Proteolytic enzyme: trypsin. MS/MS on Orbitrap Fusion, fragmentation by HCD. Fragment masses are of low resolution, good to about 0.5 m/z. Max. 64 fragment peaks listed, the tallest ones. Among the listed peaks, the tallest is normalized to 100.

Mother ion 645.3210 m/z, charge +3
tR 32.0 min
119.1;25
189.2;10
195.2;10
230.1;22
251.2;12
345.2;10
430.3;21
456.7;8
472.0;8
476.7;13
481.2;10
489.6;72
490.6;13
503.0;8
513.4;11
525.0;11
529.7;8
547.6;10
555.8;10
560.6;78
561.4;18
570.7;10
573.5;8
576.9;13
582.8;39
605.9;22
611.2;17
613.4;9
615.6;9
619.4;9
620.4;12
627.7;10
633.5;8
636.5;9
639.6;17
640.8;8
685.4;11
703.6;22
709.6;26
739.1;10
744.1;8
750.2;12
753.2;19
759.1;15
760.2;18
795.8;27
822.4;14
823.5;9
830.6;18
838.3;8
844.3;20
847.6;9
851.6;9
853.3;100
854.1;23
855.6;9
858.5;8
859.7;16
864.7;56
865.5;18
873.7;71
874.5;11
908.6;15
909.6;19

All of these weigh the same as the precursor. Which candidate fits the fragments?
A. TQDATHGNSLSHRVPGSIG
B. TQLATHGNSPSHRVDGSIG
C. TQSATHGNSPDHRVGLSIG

A; TQDATHGNSLSHRVPGSIG.

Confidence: firm
Fragment annotation: 189.2 (y2) | 230.1 (b2) | 345.2 (b3) | 430.3 (y5) | 456.7 (b9(2+)) | 513.4 (b10(2+)) | 582.8 (b17(3+)) | 639.6 (p-18(3+)) | 685.4 (y7) | 703.6 (b13(2+)) | 709.6 (y14(2+)) | 744.1 (b14-18(2+)) | 753.2 (b14(2+)) | 760.2 (y15(2+)) | 822.4 (y8) | 823.5 (y8 13C) | 853.3 (y17(2+)) | 864.7 (b17-18(2+)) | 873.7 (b17(2+)) | 909.6 (y9)